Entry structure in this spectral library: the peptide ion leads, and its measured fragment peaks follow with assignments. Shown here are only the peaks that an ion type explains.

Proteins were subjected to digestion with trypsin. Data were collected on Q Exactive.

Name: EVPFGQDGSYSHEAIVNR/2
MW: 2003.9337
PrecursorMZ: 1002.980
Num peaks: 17
175.119 63 y1
201.124 72 a2
213.160 36 int. IV
388.234 147 y3
545.241 75 int. PFGQD
766.863 76 y14++
838.457 72 y7
879.922 72 y16-H2O++
880.414 206 y16-NH3++
888.925 999 y16++
925.492 69 y8
993.982 49 parent-H2O++
1232.617 201 y11
1347.635 119 y12
1532.712 59 y14
1679.778 49 y15
1776.828 46 y16
Estimated confidence: 0.90

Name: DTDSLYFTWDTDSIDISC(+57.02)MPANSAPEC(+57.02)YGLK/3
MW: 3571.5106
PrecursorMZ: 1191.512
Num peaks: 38
248.071 85 int. SC(+57.02)
283.142 109 int. PAN
298.141 81 int. APE
316.150 32 int. DSL
317.221 103 y3
401.133 136 b4-H2O
419.142 109 b4
441.208 46 int. PANSA
480.285 49 y4
514.219 143 b5-H2O
532.227 176 b5
607.218 33 int. PEC(+57.02)YG
640.317 103 y5
653.810 138 y12++
654.307 191 y12++ iso1
677.281 90 b6-H2O
695.293 149 b6
824.351 91 b7-H2O
842.364 123 b7
866.411 878 y7
925.394 42 b8-H2O
937.452 207 y8
943.409 45 b8
944.407 49 b8 iso1
948.413 35 y17-NH3++
1024.477 221 y9
1111.477 107 b9-H2O
1129.489 34 b9
1138.523 109 y10
1209.560 89 y11
1289.593 133 y12-NH3
1306.616 741 y12
1307.609 999 y12 iso1
1437.656 99 y13
1660.725 41 b14
1684.715 105 y15
1685.726 144 y15 iso1
1775.729 89 b15
Estimated confidence: 0.99

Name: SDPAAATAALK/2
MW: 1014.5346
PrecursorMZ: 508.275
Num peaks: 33
74.061 12 imm T
84.082 13 imm K-NH3
86.097 46 imm L/I
129.103 56 y1-H2O
130.087 28 y1-NH3
141.103 206 int. PA-CO
145.098 37 int. AT-CO
147.114 89 y1
169.098 286 int. PA
173.093 38 int. AT
175.072 134 a2
203.067 126 b2
240.135 82 int. PAA
244.131 17 int. AAT
260.198 43 y2
284.125 16 int. DPA
300.121 25 b3
311.173 40 int. PAAA
315.169 25 int. AAAT
331.235 24 y3
357.215 10 int. TAAL
371.157 21 b4
398.243 17 y9-H2O++
402.273 29 y4
407.247 999 y9++
412.220 14 int. PAAAT
442.196 19 b5
483.259 20 int. PAAATA
503.322 61 y5
574.359 123 y6
645.396 371 y7
716.434 292 y8
813.487 160 y9
Estimated confidence: 0.99

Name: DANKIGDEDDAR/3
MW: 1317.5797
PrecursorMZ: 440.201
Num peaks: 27
102.056 149 imm E
158.093 38 y1-NH3
159.077 999 a2
169.061 47 b2-H2O
173.056 50 int. GD
175.120 139 y1
187.072 236 b2
217.084 33 int. DE-CO
227.068 28 int. DE-H2O
243.147 179 int. NK
245.078 29 int. DE
246.157 795 y2
356.231 120 int. NKI
361.185 281 y3
412.185 31 b4-NH3
476.212 250 y4
509.746 89 y9++
524.285 29 b5-H2O
542.296 33 b5
558.253 67 y10-NH3++
566.768 95 y10++
587.247 96 y5-H2O
605.256 192 y5
720.284 67 y6
759.295 50 y7-H2O
777.305 533 y7
890.389 352 y8
Estimated confidence: 0.99

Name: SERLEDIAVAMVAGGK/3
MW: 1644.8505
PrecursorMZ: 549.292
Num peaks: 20
129.103 394 y1-H2O
130.087 86 y1-NH3
147.114 183 y1
204.134 76 y2
261.157 252 y3
302.154 120 int. VAM
332.194 379 y4
365.673 86 b6++
431.264 296 y5
457.737 94 b8++
562.305 443 y6
633.342 916 y7
730.340 999 b6
732.412 447 y8
803.449 172 y9
843.425 426 b7
886.467 123 a8
914.463 835 b8
1013.523 111 b9
1084.564 75 b10
Estimated confidence: 0.99